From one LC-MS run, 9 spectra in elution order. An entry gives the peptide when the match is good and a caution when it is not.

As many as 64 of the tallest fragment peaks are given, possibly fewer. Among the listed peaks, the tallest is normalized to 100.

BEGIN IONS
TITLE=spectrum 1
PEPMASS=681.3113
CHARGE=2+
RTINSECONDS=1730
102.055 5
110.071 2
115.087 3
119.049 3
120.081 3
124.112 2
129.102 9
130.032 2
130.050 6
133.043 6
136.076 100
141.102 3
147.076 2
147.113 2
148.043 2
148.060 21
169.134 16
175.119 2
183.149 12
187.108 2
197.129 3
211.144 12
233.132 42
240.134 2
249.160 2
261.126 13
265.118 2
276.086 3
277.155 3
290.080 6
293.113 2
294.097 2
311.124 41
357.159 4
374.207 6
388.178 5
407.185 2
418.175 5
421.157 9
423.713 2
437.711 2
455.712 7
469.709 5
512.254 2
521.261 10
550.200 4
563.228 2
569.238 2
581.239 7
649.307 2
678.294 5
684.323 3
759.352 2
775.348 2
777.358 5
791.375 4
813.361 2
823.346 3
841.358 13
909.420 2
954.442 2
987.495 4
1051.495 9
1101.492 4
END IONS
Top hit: M(ox)LC(cam)EKYPLYQ(deam)
Chance of being right: 99%
Monoisotopic mass: 1360.6043 Da; Protein's organism: Acetivibrio thermocellus; Neutral mass: 1360.608 Da
Fragment matches:
102.055 → imm(E)
130.050 → y1-H2O
133.043 → imm(C(cam))
136.076 → imm(Y)
148.060 → y1
183.149 → internal PL-CO
197.129 → b2-CH4SO
211.144 → internal PL
233.132 → a2
249.160 → internal LY-CO
261.126 → b2
277.155 → internal LY
290.080 → internal C(cam)E
293.113 → y2-H2O
294.097 → y2-NH3
311.124 → y2
357.159 → b3-CH4SO
374.207 → internal YPL
407.185 → y3-NH3
418.175 → internal C(cam)EK
421.157 → b3
469.709 → b7^2
521.261 → y4
550.200 → b4
581.239 → internal C(cam)EKY
649.307 → p-CH4SO^2
678.294 → b5
684.323 → y5
777.358 → b6-CH4SO
813.361 → a6
823.346 → b6-H2O
841.358 → b6
987.495 → b8-CH4SO
1051.495 → b8
1101.492 → y8

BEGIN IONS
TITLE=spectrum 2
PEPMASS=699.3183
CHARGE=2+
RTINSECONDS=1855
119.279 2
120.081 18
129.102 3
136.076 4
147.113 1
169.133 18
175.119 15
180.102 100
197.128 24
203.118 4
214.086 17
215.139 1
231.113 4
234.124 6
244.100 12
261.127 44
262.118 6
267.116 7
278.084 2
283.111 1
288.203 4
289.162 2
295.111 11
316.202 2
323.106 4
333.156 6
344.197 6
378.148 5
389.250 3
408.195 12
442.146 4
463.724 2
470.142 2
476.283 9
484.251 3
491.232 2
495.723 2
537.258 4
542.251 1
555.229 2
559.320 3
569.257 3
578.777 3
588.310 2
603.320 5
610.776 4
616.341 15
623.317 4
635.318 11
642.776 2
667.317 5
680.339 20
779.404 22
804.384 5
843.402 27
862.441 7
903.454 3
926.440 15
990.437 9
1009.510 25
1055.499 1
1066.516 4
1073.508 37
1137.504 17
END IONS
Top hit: LM(ox)FM(diox)YGMSTLR
Chance of being right: 55%
Alternatives: LM(ox)FMYGM(diox)STLR (prob. 35%)
Localization is not certain.
Protein's organism: Acetivibrio thermocellus; Neutral mass: 1396.622 Da
Fragment matches, assuming the first:
120.081 → imm(F)
136.076 → imm(Y)
175.119 → y1
197.128 → b2-CH4SO
261.127 → b2
288.203 → y2
344.197 → b3-CH4SO
389.250 → y3
408.195 → b3
476.283 → y4
495.723 → y8^2
569.257 → y9^2
610.776 → y10-CH4SO^2
642.776 → y10^2
667.317 → p-CH4SO^2
990.437 → y8
1137.504 → y9

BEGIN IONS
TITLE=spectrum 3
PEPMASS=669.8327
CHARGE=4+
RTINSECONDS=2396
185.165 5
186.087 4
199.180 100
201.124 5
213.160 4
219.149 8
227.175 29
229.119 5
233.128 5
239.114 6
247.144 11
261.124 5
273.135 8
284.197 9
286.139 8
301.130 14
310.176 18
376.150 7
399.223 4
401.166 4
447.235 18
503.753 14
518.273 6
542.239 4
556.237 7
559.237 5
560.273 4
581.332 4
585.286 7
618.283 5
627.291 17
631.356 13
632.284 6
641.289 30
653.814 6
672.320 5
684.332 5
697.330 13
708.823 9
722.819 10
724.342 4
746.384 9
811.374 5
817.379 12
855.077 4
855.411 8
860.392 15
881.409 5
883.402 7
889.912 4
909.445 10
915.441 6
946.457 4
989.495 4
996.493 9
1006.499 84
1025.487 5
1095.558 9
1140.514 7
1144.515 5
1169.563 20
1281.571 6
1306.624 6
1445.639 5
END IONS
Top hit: ILGLDDSALKN(deam)NN(deam)HYPYDLAHYK
Chance of being right: 35%
Alternatives: ILGLDDSALKN(deam)N(deam)NHYPYDLAHYK (prob. 30%); ILGLDDSALKNN(deam)N(deam)HYPYDLAHYK (prob. 30%)
Localization is not certain.
Protein's organism: Acetivibrio thermocellus; Neutral mass: 2675.302 Da
Fragment matches, assuming the first:
199.180 → a2
201.124 → internal LD-CO
227.175 → b2
229.119 → internal LD
233.128 → internal YP-CO
261.124 → internal YP
273.135 → internal HY-CO
284.197 → b3
286.139 → internal GLD
301.130 → internal HY
310.176 → y2
376.150 → internal PYD
399.223 → internal LGLD
401.166 → internal GLDD
447.235 → y3
503.753 → y8^2
518.273 → y4
560.273 → internal PYDLA
585.286 → y9^2
631.356 → y5
653.814 → y10^2
697.330 → internal PYDLAH
746.384 → y6
817.379 → y21^3
855.077 → y22^3
855.411 → y22^3 13C
889.912 → y14^2
909.445 → y7
946.457 → y15^2
1006.499 → y8
1025.487 → y17^2
1140.514 → y19^2
1169.563 → y9
1306.624 → y10

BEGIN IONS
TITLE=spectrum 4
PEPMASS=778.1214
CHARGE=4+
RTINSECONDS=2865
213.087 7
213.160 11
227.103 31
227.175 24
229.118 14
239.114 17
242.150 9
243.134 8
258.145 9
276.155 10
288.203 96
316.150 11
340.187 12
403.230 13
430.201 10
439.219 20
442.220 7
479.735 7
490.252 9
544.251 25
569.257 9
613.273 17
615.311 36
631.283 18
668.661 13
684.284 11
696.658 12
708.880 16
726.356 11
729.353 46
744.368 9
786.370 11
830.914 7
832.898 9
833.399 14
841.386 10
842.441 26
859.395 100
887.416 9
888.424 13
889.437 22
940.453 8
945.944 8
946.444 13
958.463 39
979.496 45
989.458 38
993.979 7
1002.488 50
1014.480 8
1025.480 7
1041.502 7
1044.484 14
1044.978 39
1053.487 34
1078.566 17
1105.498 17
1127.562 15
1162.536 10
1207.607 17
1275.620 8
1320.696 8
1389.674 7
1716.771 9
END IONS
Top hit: HTSFASLDVM(ox)PELNDDIEVHINPDDLR isolated at M+1
Chance of being right: 99%
Monoisotopic mass: 3107.4506 Da; Protein's organism: Acetivibrio thermocellus; Neutral mass: 3108.456 Da (M+1 peak)
Fragment matches:
213.087 → internal PD
227.103 → internal PE
229.118 → internal LD
239.114 → b2
243.134 → internal EL
288.203 → y2
316.150 → internal SLD
340.187 → internal PEL
403.230 → y3
430.201 → b8^2
479.735 → b9^2
490.252 → y8^2
544.251 → b5
569.257 → internal PELND
613.273 → b6-H2O
615.311 → y5
631.283 → b6
668.661 → y17^3
684.284 → internal PELNDD
726.356 → b7-H2O
729.353 → y6
744.368 → b7
832.898 → y14^2
833.399 → y14^2 13C
841.386 → b8-H2O
842.441 → y7
859.395 → b8
889.437 → y15^2
940.453 → b9-H2O
958.463 → b9
979.496 → y8
993.979 → y17-NH3^2
1002.488 → y17^2
1041.502 → b10-CH4SO
1078.566 → y9
1105.498 → b10
1207.607 → y10
1320.696 → y11

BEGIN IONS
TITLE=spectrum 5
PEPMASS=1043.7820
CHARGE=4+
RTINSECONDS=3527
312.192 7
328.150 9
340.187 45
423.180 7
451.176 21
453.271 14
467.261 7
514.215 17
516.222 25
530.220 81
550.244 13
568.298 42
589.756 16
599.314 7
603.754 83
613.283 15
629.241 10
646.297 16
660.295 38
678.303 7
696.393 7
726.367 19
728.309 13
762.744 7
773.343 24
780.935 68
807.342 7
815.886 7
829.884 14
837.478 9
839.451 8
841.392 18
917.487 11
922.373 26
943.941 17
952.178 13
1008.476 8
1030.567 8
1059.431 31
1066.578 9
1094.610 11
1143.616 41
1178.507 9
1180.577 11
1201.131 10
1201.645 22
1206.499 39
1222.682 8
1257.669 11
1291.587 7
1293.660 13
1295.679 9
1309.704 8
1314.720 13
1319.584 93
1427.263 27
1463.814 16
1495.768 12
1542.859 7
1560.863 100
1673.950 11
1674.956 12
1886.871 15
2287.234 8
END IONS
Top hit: C(pyrocam)GLHVQEDHFIPEIIDPETGEVLPPGSKGELVFSTITK
Chance of being right: 70%
Neutral mass: 4171.099 Da
Fragment matches:
328.150 → internal PET
340.187 → y6-NH3^2
423.180 → a4
451.176 → b4
453.271 → internal IPEI
467.261 → internal PPGSK
514.215 → internal PETGE
530.220 → b9^2
550.244 → b5
568.298 → internal PEIID
603.754 → b10^2
613.283 → internal PETGEV
660.295 → b11^2
678.303 → b6
696.393 → y6
762.744 → y22^3
773.343 → b13^2
780.935 → y15^2
807.342 → b7
829.884 → b14^2
837.478 → y16^2
922.373 → b8
943.941 → b16^2
1030.567 → y20^2
1059.431 → b9
1094.610 → y10
1143.616 → y22^2
1178.507 → a10
1201.131 → y23^2
1206.499 → b10
1257.669 → y24^2
1291.587 → a11
1319.584 → b11
1427.263 → y27^2
1463.814 → y14
1542.859 → y15-H2O
1560.863 → y15
1673.950 → y16
1674.956 → y16 13C
1886.871 → b16

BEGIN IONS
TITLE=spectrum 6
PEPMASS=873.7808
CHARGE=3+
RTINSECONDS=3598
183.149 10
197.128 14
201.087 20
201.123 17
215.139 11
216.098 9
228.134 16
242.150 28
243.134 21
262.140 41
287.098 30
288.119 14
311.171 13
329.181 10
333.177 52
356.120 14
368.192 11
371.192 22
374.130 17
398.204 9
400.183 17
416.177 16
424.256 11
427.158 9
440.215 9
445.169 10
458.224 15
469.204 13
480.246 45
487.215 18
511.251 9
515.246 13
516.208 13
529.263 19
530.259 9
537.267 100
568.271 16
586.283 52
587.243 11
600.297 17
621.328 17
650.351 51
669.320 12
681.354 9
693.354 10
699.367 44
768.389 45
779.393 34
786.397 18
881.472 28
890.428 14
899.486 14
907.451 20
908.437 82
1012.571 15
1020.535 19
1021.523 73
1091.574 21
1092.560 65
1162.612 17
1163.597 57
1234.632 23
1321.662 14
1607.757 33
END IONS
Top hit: AVAESGAISIIGGGDSAAAIEQ(deam)LGFADK
Chance of being right: 99%
Monoisotopic mass: 2618.3075 Da; Protein's organism: Acetivibrio thermocellus; Neutral mass: 2618.321 Da
Fragment matches:
201.087 → internal AE
201.123 → internal IS
215.139 → internal IE-CO
216.098 → internal SGA
228.134 → internal IGG
242.150 → b3
243.134 → internal IE
262.140 → y2
287.098 → internal GGGD
288.119 → internal AES
329.181 → internal SGAI
333.177 → y3
371.192 → b4
440.215 → b5-H2O
458.224 → b5
480.246 → y4
515.246 → b6
537.267 → y5
568.271 → b7-H2O
586.283 → b7
650.351 → y6
681.354 → b8-H2O
699.367 → b8
768.389 → b9-H2O
779.393 → y7
786.397 → b9
881.472 → b10-H2O
890.428 → y8-H2O
899.486 → b10
908.437 → y8
1012.571 → b11
1021.523 → y9
1092.560 → y10
1163.597 → y11
1234.632 → y12
1321.662 → y13
1607.757 → y17

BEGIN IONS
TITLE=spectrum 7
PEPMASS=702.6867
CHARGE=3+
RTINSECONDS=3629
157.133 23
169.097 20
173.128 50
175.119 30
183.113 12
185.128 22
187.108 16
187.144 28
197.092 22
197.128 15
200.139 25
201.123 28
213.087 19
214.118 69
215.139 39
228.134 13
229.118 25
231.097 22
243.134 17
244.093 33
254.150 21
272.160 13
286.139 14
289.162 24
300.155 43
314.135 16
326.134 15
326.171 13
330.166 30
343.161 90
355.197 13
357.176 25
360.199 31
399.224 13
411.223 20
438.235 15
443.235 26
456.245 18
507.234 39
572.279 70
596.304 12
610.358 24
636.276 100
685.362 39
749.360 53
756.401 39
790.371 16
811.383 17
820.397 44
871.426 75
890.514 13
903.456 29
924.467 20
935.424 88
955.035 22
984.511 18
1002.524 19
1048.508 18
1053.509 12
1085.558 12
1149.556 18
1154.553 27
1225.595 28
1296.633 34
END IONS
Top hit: VNQ(deam)IGTLTETLDAIEM(ox)ANR
Chance of being right: 98%
Monoisotopic mass: 2105.0310 Da; Protein's organism: Acetivibrio thermocellus; Neutral mass: 2105.038 Da
Fragment matches:
175.119 → y1
197.092 → b2-NH3
214.118 → b2
254.150 → internal IGT-H2O
272.160 → internal IGT
289.162 → y2
300.155 → internal Q(deam)IG
326.134 → b3-NH3
330.166 → internal TLD
343.161 → b3
357.176 → internal NQ(deam)I
360.199 → y3
438.235 → b4-H2O
443.235 → y4-CH4SO
456.245 → b4
507.234 → y4
572.279 → y5-CH4SO
596.304 → b6-H2O
636.276 → y5
685.362 → y6-CH4SO
749.360 → y6
756.401 → y7-CH4SO
820.397 → y7
871.426 → y8-CH4SO
935.424 → y8
984.511 → y9-CH4SO
1048.508 → y9
1085.558 → y10-CH4SO
1149.556 → y10

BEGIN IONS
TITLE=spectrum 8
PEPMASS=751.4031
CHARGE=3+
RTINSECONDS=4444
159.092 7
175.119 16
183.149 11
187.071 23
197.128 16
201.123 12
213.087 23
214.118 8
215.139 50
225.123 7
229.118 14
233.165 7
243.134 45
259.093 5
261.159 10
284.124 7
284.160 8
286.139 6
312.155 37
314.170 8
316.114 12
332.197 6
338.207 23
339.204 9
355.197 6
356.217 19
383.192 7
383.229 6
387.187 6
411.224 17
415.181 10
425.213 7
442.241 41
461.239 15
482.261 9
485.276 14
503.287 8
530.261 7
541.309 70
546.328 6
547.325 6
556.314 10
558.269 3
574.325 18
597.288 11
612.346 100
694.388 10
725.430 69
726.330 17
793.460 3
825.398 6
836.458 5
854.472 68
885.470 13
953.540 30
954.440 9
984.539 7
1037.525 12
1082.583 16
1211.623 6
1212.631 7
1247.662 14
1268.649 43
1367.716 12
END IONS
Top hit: EILFAPDVVGEEVELAVN(-nh3)GLR
Chance of being right: 70%
Neutral mass: 2251.187 Da
Fragment matches:
175.119 → y1
187.071 → internal GE
201.123 → internal EV-CO
213.087 → internal PD
215.139 → a2
225.123 → b2-H2O
229.118 → internal EV
233.165 → internal LF-CO
243.134 → b2
259.093 → internal EE
261.159 → internal LF
284.124 → internal APD
286.139 → internal VGE
312.155 → internal PDV
314.170 → internal DVV
316.114 → internal GEE
332.197 → internal LFA
338.207 → b3-H2O
356.217 → b3
383.192 → internal APDV
411.224 → internal PDVV
415.181 → internal VGEE
425.213 → y4-NH3
442.241 → y4
485.276 → b4-H2O
503.287 → b4
541.309 → y5
546.328 → a5
556.314 → b5-H2O
574.325 → b5
597.288 → internal PDVVGE
612.346 → y6
725.430 → y7
836.458 → y8-H2O
854.472 → y8
885.470 → b8
953.540 → y9
984.539 → b9
1082.583 → y10
1211.623 → y11
1212.631 → y11 13C
1268.649 → y12
1367.716 → y13

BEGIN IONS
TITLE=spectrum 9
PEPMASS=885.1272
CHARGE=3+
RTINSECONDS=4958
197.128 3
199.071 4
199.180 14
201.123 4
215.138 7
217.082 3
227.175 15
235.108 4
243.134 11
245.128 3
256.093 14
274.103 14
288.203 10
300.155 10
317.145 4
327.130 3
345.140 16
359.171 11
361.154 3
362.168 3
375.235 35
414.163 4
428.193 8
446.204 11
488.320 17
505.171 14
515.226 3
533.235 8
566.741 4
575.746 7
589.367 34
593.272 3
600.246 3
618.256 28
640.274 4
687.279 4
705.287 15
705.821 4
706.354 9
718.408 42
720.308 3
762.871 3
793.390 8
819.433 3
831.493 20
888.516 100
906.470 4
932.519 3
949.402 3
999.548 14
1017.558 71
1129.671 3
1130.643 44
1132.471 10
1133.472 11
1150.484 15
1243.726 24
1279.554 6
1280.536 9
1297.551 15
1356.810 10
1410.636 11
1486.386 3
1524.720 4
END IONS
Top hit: DTGAC(cam)ISPFNSFLLLQ(deam)GLETLSLR
Chance of being right: 99%
Monoisotopic mass: 2652.3469 Da; Protein's organism: Acetivibrio thermocellus; Neutral mass: 2652.360 Da
Fragment matches:
197.128 → internal TL-H2O
199.071 → b2-H2O
199.180 → internal LL-CO
201.123 → internal IS
215.138 → internal TL
217.082 → b2
227.175 → internal LL
235.108 → internal SF
243.134 → internal LQ(deam)
245.128 → internal PF
256.093 → b3-H2O
274.103 → b3
288.203 → y2
300.155 → internal LQ(deam)G
317.145 → a4
327.130 → b4-H2O
345.140 → b4
359.171 → internal PFN
361.154 → internal C(cam)IS
375.235 → y3
446.204 → internal SPFN
488.320 → y4
505.171 → b5
589.367 → y5
593.272 → internal PFNSF
600.246 → b6-H2O
618.256 → b6
687.279 → b7-H2O
705.287 → b7
706.354 → internal PFNSFL
718.408 → y6
831.493 → y7
888.516 → y8
949.402 → b9
999.548 → y9-H2O
1017.558 → y9
1130.643 → y10
1132.471 → b11-H2O
1133.472 → b11-H2O 13C
1150.484 → b11
1243.726 → y11
1280.536 → b12-NH3
1297.551 → b12
1356.810 → y12
1410.636 → b13

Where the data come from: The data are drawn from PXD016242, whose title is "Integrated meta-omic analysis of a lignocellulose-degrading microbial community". Recorded for this sample: organism: SEM1b microbial consortium (Ruminiclostridium thermocellum, Coprothermobacter proteolyticus, Methanothermobacter thermautotrophicus and others); material: cells from culture; medium: spruce cellulose medium; time: 23 h. The protease here was trypsin. Spectra from Q Exactive, fragmentation method HCD.